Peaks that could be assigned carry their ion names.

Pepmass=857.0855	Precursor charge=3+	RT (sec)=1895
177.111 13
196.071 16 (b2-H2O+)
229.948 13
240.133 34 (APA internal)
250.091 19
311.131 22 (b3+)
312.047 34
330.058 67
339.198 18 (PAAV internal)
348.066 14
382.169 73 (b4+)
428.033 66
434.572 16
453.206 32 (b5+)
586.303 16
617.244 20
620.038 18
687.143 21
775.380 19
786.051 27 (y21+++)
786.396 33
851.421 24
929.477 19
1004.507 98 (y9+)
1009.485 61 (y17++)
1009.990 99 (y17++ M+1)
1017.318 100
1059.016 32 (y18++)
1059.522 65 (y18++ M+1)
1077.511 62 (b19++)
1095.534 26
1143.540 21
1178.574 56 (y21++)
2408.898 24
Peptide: (+27.99)-NAPAAVYELEHWGVPFSRTPDGK, toss-up, 40%; none of these, toss-up, 60%
Neutral mass: 2568.235 Da

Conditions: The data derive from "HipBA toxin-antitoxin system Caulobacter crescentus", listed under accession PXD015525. Taxonomy: Caulobacter vibrioides NA1000. Sample details: strain: NA1000; material: cells; genotype: wild type; time: exponential phase; medium: PYE; extract: SCX fraction, IMAC phosphopeptide enrichment. The sample was digested using trypsin. Instrument and fragmentation method: Q Exactive, HCD.